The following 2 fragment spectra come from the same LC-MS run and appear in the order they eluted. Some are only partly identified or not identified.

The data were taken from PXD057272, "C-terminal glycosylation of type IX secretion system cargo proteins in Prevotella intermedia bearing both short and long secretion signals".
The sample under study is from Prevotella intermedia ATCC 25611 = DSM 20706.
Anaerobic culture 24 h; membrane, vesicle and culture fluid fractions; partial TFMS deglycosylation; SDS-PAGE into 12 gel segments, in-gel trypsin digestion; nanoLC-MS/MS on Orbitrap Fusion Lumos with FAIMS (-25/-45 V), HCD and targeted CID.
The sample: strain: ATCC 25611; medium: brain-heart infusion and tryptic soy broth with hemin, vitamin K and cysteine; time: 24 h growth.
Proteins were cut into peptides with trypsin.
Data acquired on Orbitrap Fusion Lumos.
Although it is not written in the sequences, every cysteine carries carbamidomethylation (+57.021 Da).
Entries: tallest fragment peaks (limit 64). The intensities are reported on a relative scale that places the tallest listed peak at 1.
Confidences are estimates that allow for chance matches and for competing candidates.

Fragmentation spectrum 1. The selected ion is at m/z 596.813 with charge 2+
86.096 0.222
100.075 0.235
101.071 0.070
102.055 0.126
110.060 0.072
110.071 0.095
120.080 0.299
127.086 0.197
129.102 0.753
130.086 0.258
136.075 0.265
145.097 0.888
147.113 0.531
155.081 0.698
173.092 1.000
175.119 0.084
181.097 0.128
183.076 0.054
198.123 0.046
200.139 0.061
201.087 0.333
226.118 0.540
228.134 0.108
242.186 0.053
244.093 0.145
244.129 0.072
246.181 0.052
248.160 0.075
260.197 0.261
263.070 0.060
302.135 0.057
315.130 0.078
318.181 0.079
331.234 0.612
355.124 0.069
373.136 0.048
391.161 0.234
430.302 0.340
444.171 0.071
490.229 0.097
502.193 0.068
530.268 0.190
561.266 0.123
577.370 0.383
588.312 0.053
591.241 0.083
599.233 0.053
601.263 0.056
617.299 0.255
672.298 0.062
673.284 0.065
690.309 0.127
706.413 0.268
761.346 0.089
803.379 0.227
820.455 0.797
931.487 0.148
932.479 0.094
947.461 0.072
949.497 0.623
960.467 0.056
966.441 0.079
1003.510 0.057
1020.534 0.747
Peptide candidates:
1. ATAENEFVALK (prob. 80%)
2. TAAENEFVALK (prob. 10%)
The fragments do not clearly separate these candidates.
Fragment ions under the best match:
| m/z | ion |
|---|---|
| 147.113 | y1 |
| 260.197 | y2 |
| 331.234 | y3 |
| 430.302 | y4 |
| 577.370 | y5 |
| 706.413 | y6 |
| 820.455 | y7 |
| 949.497 | y8 |
| 1020.534 | y9 |
| 173.092 | b2 |
| 244.129 | b3 |
| 129.102 | y1-H2O |
| 130.086 | y1-NH3 |
| 242.186 | y2-H2O |
| 931.487 | y8-H2O |
| 932.479 | y8-NH3 |
| 1003.510 | y9-NH3 |
| 155.081 | b2-H2O |
| 226.118 | b3-H2O |
| 599.233 | b6-NH3 |
| 145.097 | a2 |
| 183.076 | internal AE-H2O |
| 201.087 | internal AE |
| 244.093 | internal EN |
| 302.135 | internal TAE |
| 315.130 | internal AEN |
| 318.181 | internal FVA |
| 355.124 | internal ENE-H2O |
| 373.136 | internal ENE |
| 391.161 | internal NEF |
| 444.171 | internal AENE |
| 490.229 | internal NEFV |
| 86.096 | imm L/I |
| 102.055 | imm E |
| 120.080 | imm F |
Apparently also in the isolation window: GGLYWSPSGNR [z=2] - y1 175.119, b3 228.134, y5 530.268, y6 617.299, y7 803.379, y8 966.441

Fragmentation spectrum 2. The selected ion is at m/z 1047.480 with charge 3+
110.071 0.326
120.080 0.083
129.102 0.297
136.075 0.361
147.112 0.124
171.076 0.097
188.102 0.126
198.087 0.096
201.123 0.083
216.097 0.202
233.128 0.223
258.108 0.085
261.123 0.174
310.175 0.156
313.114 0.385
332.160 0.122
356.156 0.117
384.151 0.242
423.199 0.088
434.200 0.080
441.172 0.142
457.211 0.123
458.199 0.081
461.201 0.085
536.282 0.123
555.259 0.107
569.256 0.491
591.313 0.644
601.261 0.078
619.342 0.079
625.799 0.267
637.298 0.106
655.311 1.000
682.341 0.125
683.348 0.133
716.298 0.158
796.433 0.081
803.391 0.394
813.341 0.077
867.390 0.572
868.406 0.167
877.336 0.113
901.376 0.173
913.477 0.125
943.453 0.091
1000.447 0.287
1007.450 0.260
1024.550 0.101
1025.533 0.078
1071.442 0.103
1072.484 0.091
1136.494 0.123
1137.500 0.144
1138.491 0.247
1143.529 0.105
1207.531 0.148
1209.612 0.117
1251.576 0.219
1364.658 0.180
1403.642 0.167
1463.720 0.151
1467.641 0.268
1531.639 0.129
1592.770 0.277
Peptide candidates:
1. QSGGAGQFGEVHLIVEPYAEGM[Oxidation]PDPTM[Oxidation]YK (prob. 90%)
Modified residues: oxidation on M22 and oxidation on M27 | Calculated monoisotopic mass: 3139.4267 Da | Backbone bonds with an ion: 9 of 28 | Stretches of unproven order: Q1-S2, G3-G6, Q7-E16, P17-E20, G21-M22, P23-D24, P25-T26
Fragment ions:
| m/z | ion |
|---|---|
| 147.112 | y1 |
| 310.175 | y2 |
| 457.211 | y3 |
| 655.311 | y5 |
| 867.390 | y7 |
| 434.200 | y7++ |
| 1071.442 | y9 |
| 1531.639 | y13 |
| 216.097 | b2 |
| 458.199 | b6 |
| 129.102 | y1-H2O |
| 591.313 | y5-CH4SO |
| 637.298 | y5-H2O |
| 803.391 | y7-CH4SO |
| 1007.450 | y9-CH4SO |
| 1136.494 | y10-CH4SO |
| 1207.531 | y11-CH4SO |
| 1467.641 | y13-CH4SO |
| 198.087 | b2-H2O |
| 313.114 | b4-NH3 |
| 384.151 | b5-NH3 |
| 441.172 | b6-NH3 |
| 716.298 | b8-NH3 |
| 901.376 | b10-H2O |
| 1000.447 | b11-H2O |
| 1137.500 | b12-H2O |
| 1138.491 | b12-NH3 |
| 569.256 | b12-H2O++ |
| 1251.576 | b13-NH3 |
| 625.799 | b13-H2O++ |
| 1364.658 | b14-NH3 |
| 682.341 | b14-H2O++ |
| 1463.720 | b15-NH3 |
| 1592.770 | b16-NH3 |
| 188.102 | a2 |
| 233.128 | internal PY-CO |
| 258.108 | internal AEG |
| 261.123 | internal PY |
| 332.160 | internal PYA |
| 423.199 | internal GEVH |
| 461.201 | internal EPYA |
| 110.071 | imm H |
| 120.080 | imm F |
| 136.075 | imm Y |